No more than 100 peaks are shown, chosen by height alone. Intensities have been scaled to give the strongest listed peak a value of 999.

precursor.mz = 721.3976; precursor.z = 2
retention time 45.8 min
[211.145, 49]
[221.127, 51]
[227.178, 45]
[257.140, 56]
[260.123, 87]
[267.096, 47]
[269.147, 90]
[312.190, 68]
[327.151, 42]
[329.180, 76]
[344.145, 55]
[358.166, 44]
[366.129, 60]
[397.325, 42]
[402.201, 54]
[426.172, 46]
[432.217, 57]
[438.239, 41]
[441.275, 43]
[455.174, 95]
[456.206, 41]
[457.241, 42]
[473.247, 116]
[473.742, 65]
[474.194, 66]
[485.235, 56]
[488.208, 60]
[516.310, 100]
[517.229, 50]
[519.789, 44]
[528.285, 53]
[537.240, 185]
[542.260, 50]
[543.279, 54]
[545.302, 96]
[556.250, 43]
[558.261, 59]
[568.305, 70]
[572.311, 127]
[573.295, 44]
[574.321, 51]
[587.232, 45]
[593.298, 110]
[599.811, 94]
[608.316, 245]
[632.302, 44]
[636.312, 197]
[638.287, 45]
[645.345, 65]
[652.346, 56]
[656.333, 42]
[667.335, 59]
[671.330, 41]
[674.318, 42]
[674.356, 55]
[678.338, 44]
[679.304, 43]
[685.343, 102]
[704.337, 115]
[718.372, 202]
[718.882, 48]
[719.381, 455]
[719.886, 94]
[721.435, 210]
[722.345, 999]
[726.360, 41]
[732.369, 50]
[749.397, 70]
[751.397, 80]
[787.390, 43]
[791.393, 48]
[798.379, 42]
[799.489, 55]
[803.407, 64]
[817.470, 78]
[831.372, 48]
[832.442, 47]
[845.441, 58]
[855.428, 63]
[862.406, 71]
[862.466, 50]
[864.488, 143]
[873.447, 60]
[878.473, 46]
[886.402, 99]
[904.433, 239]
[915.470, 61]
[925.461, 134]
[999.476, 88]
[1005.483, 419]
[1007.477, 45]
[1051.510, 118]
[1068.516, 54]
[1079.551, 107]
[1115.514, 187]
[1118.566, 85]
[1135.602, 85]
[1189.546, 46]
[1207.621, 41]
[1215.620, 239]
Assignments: 227.178: b2, 312.190: internal-PLT, 402.201: y6^2, 432.217: y3, 528.285: y4-NH3, 545.302: y4, 599.811: y10-NH3^2, 608.316: y10^2, 656.333: y5-H2O, 674.356: y5, 904.433: y7, 1005.483: y8, 1118.566: y9, 1215.620: y10
Putative IDs:
1. LIPLTTEELEQR 0.99
Modifications: none
Elemental formula: C63H108N16O22
Monoisotopic mass: 1440.7824 Da
Error: -1.2 ppm
Explained intensity: 19%
Bond coverage: 8 of 11
Neutral mass: 1440.781 Da
Stretches of unproven order: E10-R12

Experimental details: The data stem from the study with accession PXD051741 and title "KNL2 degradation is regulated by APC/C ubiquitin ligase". Species: Arabidopsis thaliana. The sample: extract: IgG bead affinity purification, in-gel tryptic digest. The peptides come from proteins digested with trypsin. The instrument in this experiment was maXis.